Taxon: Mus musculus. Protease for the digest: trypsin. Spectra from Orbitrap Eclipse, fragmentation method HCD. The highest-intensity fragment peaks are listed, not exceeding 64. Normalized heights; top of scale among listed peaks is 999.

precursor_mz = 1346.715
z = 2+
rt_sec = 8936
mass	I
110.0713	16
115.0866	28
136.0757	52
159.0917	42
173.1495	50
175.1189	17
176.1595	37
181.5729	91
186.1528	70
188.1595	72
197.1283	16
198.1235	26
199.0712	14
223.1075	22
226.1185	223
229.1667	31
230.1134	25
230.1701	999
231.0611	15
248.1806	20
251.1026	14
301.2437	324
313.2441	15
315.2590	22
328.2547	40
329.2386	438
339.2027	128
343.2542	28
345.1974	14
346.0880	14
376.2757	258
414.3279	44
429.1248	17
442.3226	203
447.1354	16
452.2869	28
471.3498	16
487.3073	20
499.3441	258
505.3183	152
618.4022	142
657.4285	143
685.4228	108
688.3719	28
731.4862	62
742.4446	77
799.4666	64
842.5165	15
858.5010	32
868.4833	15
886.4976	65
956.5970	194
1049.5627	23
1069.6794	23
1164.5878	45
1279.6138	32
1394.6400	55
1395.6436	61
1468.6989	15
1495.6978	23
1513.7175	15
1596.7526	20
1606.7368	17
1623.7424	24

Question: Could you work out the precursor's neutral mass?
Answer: Neutral mass = 2 × (m/z − 1.00728) = 2691.415 Da.

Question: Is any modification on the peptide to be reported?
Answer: Yes, modified as follows: a TMT 6/10/11-plex tag on the N-terminus and a TMT 6/10/11-plex tag on K20.

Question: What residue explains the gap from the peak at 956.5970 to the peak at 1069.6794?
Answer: gap=113.0824; residue=leucine or isoleucine (L/I); residue mass=113.0841

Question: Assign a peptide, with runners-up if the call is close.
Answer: (+229.16)-VLGWGGSYDDDTQLPQILEK(+229.16) (prob. 99%)

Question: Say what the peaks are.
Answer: 230.1701 intact tag; 329.2386 b1; 301.2437 a1; 499.3441 b3; 376.2757 y1; 226.1185 int. PQ; 442.3226 b2; 956.5970 y6; 505.3183 y2; 657.4285 a4; 618.4022 y3; 339.2027 int. QLP; 685.4228 b4; 742.4446 b5; 886.4976 b7; 799.4666 b6; 731.4862 y4; 1395.6436 b11+i; 1394.6400 b11; 136.0757 Y immonium; 1164.5878 b9; 414.3279 a2; 159.0917 W immonium; 1279.6138 b10; 858.5010 a7; 452.2869 int. LPQI; 198.1235 int. PQ-CO; 230.1134 int. TQ; 1623.7424 b13; 1495.6978 b12; 1049.5627 b8; 1069.6794 y7; 223.1075 int. SY-CO; 487.3073 y2-H2O; 471.3498 a3; 447.1354 int. DDDT; 842.5165 y5-NH3; 231.0611 int. DD; 868.4833 b7-H2O; 346.0880 int. DDD; 251.1026 int. SY

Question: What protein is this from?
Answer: Diacylglycerol kinase eta (Dgkh, D3YXJ0), residues 423 to 442.

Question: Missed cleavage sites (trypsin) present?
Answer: No missed sites.

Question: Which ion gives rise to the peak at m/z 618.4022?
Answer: m/z: 618.4022 | Ion: y3 | Description: the last 3 residues (LEK), charge 1+